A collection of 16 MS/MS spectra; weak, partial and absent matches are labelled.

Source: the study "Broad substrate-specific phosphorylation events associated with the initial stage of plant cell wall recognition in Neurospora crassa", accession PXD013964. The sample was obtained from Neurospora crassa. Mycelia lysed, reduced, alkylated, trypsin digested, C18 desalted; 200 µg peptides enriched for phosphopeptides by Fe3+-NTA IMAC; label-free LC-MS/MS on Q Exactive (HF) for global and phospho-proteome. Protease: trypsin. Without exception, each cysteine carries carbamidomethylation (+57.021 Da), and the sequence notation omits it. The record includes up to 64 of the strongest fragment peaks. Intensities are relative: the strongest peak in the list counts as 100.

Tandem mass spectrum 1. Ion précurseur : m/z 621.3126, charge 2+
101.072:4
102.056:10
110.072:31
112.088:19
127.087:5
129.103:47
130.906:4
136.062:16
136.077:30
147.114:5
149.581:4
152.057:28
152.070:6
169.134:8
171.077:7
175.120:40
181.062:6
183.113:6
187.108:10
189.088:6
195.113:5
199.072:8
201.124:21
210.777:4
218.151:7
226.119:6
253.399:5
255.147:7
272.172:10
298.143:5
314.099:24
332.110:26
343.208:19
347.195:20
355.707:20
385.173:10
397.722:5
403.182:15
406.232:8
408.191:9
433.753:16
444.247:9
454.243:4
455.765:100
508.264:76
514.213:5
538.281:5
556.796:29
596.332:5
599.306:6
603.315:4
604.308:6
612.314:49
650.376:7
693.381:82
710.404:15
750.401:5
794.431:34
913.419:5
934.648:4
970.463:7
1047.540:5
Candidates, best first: {"ESDVTPNRAPR": "95%"}
Organism: Neurospora crassa | Residues the ladder does not order: S2-D3, P6-R8
Interpreted peaks: [(102.056, "a1"), (112.088, "immonium R-NH3"), (175.120, "y1"), (183.113, "internal-VT-H2O"), (189.088, "a2"), (199.072, "b2-H2O"), (201.124, "internal-VT"), (255.147, "y2-NH3"), (272.172, "y2"), (314.099, "b3-H2O"), (332.110, "b3"), (343.208, "y3"), (347.195, "y6-NH3++"), (355.707, "y6++"), (397.722, "y7-NH3++"), (403.182, "internal-SDVT"), (406.232, "y7++"), (455.765, "y8++"), (514.213, "b5-H2O"), (556.796, "y10++"), (596.332, "y5-NH3"), (612.314, "parent-H2O++"), (693.381, "y6-NH3"), (710.404, "y6"), (794.431, "y7-NH3"), (970.463, "b9")]

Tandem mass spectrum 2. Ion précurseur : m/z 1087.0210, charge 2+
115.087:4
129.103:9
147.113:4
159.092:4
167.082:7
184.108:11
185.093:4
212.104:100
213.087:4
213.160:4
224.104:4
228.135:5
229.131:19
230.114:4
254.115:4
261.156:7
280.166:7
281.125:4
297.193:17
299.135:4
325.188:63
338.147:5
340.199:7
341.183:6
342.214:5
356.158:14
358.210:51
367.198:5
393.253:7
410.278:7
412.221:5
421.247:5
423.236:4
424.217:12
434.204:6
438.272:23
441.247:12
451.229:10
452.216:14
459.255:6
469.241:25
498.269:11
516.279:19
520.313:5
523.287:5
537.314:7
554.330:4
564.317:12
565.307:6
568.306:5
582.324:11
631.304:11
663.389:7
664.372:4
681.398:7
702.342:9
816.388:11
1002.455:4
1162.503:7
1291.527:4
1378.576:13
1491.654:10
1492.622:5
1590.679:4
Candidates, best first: no peptide assigned

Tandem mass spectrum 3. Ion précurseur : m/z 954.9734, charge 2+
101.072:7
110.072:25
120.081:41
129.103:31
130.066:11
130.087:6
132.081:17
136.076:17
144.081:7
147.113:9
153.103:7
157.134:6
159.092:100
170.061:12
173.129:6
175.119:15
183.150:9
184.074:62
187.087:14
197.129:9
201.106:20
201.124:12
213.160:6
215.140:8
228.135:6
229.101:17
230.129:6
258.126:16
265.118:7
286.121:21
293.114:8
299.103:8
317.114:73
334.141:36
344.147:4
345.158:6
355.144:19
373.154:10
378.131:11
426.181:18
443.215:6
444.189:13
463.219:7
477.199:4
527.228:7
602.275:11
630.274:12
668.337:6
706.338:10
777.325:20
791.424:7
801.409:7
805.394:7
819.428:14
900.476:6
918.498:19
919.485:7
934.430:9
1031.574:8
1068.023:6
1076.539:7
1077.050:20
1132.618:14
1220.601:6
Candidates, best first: {"KTVFDDIVLTPMGSAWE": "90%"}
Organism: Neurospora crassa | Residues the ladder does not order: K1-D6, P11-A15, W16-E17
Interpreted peaks: [(120.081, "immonium F"), (159.092, "immonium W"), (286.121, "internal-PMG"), (334.141, "y2"), (344.147, "internal-DDI"), (345.158, "internal-SAW"), (373.154, "internal-PMGS"), (378.131, "internal-FDD"), (443.215, "internal-DDIV"), (444.189, "internal-PMGSA"), (463.219, "internal-TVFD"), (477.199, "internal-VFDD"), (630.274, "internal-PMGSAW"), (706.338, "b6"), (777.325, "y7"), (801.409, "b7-H2O"), (819.428, "b7"), (900.476, "b8-H2O"), (918.498, "b8"), (1031.574, "b9"), (1132.618, "b10")]

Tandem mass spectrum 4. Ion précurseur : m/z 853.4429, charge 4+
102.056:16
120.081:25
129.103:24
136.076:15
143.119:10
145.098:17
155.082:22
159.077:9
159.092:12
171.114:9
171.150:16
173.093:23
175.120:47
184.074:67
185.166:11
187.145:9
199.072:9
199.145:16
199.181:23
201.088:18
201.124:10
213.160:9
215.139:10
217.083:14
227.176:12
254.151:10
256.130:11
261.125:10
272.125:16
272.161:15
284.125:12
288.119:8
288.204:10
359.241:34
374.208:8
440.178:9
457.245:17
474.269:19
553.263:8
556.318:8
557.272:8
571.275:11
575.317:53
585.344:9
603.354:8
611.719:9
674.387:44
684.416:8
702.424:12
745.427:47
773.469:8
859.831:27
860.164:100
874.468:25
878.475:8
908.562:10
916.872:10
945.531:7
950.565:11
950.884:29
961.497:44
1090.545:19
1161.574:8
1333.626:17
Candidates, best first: no reliable match

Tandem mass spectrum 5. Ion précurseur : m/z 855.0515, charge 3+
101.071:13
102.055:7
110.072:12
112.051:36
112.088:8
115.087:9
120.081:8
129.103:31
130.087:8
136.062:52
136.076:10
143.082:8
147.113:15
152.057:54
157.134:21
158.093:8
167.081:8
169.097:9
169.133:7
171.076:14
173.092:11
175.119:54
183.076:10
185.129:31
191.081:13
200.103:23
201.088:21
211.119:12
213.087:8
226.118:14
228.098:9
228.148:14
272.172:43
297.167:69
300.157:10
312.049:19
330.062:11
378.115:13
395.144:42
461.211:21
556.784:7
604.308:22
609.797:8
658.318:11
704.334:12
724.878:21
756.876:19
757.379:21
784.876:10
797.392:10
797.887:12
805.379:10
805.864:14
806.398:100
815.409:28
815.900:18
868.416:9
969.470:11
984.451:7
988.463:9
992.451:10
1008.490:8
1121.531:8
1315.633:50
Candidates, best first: no peptide assigned

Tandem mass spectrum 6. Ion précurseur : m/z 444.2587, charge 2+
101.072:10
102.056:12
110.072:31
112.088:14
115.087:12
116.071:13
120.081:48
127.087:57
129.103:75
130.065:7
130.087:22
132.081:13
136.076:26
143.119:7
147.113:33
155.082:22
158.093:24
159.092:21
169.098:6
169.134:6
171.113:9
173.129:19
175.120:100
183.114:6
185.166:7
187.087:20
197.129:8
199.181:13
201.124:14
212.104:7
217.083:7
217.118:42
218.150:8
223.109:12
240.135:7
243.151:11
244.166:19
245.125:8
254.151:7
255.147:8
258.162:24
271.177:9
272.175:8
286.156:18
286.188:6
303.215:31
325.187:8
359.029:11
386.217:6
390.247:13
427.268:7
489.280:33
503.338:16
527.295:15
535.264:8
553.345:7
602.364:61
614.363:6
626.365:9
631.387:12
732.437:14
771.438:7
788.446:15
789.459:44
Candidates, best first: {"VWLGEKR": "80%", "another sequence or form": "20%"}
Interpreted peaks: [(102.056, "immonium E"), (112.088, "immonium R-NH3"), (158.093, "y1-NH3"), (159.092, "immonium W"), (175.120, "y1"), (258.162, "a2"), (286.156, "b2"), (286.188, "y2-NH3"), (303.215, "y2"), (386.217, "y6-NH3++"), (489.280, "y4"), (602.364, "y5"), (788.446, "y6")]

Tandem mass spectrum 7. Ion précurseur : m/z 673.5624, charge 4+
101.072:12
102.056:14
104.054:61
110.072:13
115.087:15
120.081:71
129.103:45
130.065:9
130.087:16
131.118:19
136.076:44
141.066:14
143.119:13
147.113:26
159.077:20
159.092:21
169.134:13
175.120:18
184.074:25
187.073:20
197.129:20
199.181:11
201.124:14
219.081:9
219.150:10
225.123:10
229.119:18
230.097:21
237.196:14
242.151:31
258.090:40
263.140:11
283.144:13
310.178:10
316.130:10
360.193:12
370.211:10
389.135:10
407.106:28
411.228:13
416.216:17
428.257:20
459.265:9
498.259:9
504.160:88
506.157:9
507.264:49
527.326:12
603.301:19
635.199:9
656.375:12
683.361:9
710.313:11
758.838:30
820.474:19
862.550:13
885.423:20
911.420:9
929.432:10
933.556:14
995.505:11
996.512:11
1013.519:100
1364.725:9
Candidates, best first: unidentified

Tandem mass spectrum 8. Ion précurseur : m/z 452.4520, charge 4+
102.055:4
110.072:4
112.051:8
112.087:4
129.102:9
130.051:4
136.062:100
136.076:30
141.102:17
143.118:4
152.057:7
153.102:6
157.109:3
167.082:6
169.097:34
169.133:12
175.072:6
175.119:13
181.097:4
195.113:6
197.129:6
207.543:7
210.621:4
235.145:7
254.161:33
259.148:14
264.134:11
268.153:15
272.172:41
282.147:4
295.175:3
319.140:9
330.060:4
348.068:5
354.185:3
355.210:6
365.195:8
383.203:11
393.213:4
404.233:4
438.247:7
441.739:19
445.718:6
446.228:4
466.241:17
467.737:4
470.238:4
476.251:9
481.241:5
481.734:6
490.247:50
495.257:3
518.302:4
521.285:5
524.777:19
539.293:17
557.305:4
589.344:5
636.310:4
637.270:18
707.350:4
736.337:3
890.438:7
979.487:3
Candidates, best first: unassigned

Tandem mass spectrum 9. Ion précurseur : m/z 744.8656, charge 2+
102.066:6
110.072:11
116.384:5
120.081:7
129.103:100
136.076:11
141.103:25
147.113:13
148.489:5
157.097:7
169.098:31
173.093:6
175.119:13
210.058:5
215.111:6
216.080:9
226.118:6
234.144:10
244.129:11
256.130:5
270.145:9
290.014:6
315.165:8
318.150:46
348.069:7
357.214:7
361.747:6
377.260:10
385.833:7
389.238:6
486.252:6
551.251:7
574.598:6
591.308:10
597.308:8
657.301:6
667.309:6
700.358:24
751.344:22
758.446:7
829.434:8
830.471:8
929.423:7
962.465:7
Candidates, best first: no confident match

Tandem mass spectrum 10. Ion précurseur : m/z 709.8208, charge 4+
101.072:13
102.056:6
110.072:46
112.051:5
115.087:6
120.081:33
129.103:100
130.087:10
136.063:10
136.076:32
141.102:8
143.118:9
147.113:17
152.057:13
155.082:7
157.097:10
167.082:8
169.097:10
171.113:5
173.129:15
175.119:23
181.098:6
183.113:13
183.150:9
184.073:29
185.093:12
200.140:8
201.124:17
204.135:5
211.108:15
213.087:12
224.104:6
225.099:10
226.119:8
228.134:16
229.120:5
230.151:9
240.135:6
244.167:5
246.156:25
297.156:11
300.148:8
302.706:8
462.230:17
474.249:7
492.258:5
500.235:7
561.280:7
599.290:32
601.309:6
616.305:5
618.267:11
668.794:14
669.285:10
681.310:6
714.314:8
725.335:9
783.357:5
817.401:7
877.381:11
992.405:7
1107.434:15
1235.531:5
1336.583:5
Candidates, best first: unknown

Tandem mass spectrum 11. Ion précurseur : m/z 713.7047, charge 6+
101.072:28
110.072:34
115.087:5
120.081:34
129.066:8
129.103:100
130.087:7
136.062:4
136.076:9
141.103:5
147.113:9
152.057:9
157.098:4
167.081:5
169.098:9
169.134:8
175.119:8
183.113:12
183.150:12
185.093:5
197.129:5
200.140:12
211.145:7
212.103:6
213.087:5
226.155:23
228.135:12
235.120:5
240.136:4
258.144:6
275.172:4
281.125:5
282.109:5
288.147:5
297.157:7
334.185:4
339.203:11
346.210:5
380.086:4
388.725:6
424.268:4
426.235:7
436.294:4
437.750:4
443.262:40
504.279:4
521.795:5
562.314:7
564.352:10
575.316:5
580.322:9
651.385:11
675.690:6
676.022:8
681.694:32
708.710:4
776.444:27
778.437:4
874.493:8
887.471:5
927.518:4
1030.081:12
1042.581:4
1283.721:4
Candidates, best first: no peptide assigned

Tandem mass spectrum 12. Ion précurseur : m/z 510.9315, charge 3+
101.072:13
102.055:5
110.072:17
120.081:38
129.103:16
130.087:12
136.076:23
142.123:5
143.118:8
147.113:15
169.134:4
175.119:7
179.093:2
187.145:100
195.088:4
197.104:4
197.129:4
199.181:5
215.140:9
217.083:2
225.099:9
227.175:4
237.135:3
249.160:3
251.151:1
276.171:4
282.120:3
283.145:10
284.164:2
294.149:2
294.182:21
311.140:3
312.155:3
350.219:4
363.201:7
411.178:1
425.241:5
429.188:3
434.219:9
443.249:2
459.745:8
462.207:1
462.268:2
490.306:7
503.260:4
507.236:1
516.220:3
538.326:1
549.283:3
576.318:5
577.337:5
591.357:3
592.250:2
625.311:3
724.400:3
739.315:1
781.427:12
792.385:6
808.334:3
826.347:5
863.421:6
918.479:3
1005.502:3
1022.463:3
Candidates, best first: no confident match

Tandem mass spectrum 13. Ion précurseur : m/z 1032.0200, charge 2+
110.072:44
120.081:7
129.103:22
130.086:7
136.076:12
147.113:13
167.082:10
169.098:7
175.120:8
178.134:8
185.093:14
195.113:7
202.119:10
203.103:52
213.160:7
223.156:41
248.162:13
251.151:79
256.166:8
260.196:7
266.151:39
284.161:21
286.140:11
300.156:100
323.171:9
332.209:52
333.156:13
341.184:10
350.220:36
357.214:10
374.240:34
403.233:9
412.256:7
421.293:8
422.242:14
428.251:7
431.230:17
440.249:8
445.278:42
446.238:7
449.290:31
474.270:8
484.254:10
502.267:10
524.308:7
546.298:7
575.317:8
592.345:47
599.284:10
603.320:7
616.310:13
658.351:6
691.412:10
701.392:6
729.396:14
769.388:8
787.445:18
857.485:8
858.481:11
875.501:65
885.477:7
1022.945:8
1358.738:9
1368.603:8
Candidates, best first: not identified

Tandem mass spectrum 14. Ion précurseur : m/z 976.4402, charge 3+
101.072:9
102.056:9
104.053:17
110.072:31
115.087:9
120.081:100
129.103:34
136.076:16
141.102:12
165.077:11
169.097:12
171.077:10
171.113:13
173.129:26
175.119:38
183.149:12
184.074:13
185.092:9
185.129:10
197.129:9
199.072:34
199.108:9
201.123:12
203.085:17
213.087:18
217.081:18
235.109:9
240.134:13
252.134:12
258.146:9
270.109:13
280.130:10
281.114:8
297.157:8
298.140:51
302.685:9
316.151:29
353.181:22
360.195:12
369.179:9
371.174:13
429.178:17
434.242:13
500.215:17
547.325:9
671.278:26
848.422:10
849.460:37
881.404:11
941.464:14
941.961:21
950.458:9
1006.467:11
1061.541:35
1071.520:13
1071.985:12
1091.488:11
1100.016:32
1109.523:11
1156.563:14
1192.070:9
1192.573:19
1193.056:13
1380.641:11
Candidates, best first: {"ESVMALGMEWTNGRHS(ph)PDAFANLSAR": "80%", "ESVMALGMEWT(ph)NGRHSPDAFANLSAR": "10%"}
Organism: Neurospora crassa
Interpreted peaks for the leading candidate: [(102.056, "a1"), (104.053, "immonium M"), (110.072, "immonium H"), (120.081, "immonium F"), (171.113, "internal-LG"), (173.129, "internal-LS-CO"), (175.119, "y1"), (185.092, "internal-PD-CO"), (185.129, "internal-AL"), (199.072, "b2-H2O"), (201.123, "internal-LS"), (203.085, "internal-MA"), (213.087, "internal-PD"), (217.081, "b2"), (298.140, "b3-H2O"), (316.151, "b3"), (429.178, "b4-H2O"), (500.215, "b5-H2O"), (848.422, "y16-H3PO4++"), (849.460, "y8"), (941.464, "y17-H3PO4++"), (941.961, "y17-H3PO4++ 13C"), (1061.541, "y10"), (1100.016, "y20-H3PO4++"), (1156.563, "y21-H3PO4++"), (1192.070, "y22-H3PO4++"), (1192.573, "y22-H3PO4++ 13C")]

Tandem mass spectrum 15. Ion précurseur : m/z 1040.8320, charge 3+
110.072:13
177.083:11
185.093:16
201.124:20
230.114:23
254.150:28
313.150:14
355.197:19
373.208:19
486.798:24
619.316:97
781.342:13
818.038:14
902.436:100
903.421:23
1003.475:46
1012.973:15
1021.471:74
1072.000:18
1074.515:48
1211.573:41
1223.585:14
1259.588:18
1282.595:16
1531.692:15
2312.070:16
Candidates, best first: not identified

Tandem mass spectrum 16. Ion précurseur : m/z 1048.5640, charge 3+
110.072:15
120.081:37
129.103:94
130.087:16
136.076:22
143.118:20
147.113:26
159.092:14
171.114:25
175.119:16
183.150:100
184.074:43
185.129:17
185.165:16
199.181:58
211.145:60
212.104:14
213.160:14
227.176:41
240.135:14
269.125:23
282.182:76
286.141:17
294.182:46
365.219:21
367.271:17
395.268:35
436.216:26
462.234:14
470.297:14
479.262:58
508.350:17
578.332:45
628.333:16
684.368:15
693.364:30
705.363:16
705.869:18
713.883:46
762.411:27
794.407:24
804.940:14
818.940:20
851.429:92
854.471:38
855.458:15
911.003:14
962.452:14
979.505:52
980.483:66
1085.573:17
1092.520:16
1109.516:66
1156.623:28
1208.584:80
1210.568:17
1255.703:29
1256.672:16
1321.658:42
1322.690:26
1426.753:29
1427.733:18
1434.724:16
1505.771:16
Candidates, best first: unassigned